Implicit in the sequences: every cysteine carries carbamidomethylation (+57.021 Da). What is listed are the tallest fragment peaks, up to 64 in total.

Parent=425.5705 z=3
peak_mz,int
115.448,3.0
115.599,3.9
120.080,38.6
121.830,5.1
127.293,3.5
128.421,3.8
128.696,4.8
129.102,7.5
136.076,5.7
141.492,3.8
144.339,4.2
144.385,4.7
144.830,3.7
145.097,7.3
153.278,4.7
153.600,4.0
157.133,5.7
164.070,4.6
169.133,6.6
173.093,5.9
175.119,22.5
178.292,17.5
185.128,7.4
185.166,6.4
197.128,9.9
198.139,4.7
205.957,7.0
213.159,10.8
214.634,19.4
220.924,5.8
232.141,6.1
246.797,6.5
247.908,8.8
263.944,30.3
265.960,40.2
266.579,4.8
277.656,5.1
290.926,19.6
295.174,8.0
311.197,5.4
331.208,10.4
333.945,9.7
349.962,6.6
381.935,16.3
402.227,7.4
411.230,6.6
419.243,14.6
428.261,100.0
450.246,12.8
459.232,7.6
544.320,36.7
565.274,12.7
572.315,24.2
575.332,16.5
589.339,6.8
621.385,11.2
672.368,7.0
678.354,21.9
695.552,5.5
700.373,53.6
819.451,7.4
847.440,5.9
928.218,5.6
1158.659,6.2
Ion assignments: 428.261 (y4+); 700.373 (b7+); 120.080 (immonium F); 544.320 (a6+); 572.315 (b6+); 175.119 (y1+); 214.634 (y4++); 575.332 (y5+); 331.208 (y3+); 197.128 (internal-PV); 459.232 (b5+); 819.451 (a8+); 169.133 (internal-PV-CO); 411.230 (y4-NH3+); 232.141 (y2+); 847.440 (b8+); 277.656 (b6-H2O++)
Suggested sequence: SSRAGLQFPVGR
Confidence: 99%
Calculated monoisotopic mass: 1273.6891 Da
Precursor mass error: +0.4 ppm
Share of listed intensity explained: 48%
Backbone bonds with an ion: 7 of 11
Order not fixed by the main ion series: S1-G5

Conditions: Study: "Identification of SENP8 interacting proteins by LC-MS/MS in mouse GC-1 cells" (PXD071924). The sample under study is from Mus musculus. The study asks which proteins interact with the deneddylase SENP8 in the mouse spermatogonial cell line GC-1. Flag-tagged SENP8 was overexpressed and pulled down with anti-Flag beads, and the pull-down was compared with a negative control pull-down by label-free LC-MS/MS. Conditions of this sample: strain: GC-1 spermatogonial cell line; material: cell lysate; extract: anti-Flag immunoprecipitation, in-gel digest. Digest: trypsin. For these measurements the instrument was Orbitrap Fusion Lumos. Fragment peaks have been charge-reduced to 1+ wherever their charge could be determined.